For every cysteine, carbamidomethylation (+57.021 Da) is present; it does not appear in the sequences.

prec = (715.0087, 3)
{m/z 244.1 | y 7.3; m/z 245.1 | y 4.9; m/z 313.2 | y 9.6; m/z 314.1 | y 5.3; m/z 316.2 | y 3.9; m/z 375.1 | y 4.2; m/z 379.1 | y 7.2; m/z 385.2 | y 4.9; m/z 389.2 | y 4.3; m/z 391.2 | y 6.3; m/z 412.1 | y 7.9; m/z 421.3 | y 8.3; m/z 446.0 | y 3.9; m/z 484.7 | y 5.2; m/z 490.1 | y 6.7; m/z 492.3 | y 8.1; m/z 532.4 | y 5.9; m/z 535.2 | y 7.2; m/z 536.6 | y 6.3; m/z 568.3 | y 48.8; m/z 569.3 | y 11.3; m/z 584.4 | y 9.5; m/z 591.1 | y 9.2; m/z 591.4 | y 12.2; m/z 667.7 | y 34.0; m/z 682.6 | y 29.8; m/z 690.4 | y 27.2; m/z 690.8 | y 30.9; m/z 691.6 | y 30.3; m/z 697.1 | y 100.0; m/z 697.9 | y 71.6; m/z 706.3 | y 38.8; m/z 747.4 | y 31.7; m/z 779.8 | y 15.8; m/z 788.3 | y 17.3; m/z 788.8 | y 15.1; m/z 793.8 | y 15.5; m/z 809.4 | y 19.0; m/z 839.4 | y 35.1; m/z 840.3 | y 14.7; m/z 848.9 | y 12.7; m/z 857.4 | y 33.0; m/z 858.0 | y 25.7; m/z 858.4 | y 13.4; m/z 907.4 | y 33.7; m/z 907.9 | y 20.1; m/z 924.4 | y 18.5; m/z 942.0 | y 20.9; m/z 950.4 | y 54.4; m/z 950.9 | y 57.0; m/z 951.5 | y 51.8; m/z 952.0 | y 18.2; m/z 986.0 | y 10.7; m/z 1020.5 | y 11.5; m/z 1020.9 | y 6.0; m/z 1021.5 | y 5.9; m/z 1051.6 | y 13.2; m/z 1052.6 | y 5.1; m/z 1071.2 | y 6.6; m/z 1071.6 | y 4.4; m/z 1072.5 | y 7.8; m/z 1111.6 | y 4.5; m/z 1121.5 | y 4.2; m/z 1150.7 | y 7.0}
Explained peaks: 421.3 is y3 +MDR; 568.3 is y4 +F; 809.4 is y7 +GAL; 924.4 is y8 +D; 1071.6 is y9 +F; 793.8 is y14 2+; 907.4 is y16 2+ +VQ; 950.9 is y17 2+ +S; 244.1 is b2 +NE; 1072.5 is b10; 667.7 is b12 2+ +FD; 788.3 is b15 2+ +GAL; 591.4 is y10-H2O 2+; 313.2 is b3-H2O; 412.1 is b4-H2O; 839.4 is b8-H2O; 857.4 is b8 or y15 2+; 569.3 is y4 isotope; 840.3 is b8-H2O isotope
Putative peptide: NESVQDAISKFDGALFMDR
Match confidence: firm
Mods: none
Chemical formula: C92H143N25O32S
Precursor mass error: -0.4 ppm
Bonds covered: 8 of 18
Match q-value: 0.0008
Protein: Serine/arginine (SR)-type shuttling mRNA binding protein GBP2 (GBP2, P25555)
Position in protein: 171-189
Taxon: Saccharomyces cerevisiae

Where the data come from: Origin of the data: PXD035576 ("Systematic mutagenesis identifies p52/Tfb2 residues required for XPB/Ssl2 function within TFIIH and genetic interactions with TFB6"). The sample derives from Saccharomyces cerevisiae. Recorded for this sample: material: Rad3-protein A immunoprecipitate (TFIIH) from whole-cell extract; medium: CSM minus leucine; extract: IgG pull-down, TEV elution, trypsin digest. The digest was prepared with trypsin. Source instrument: Orbitrap Eclipse. Expect fragment mass errors of up to 0.5 m/z.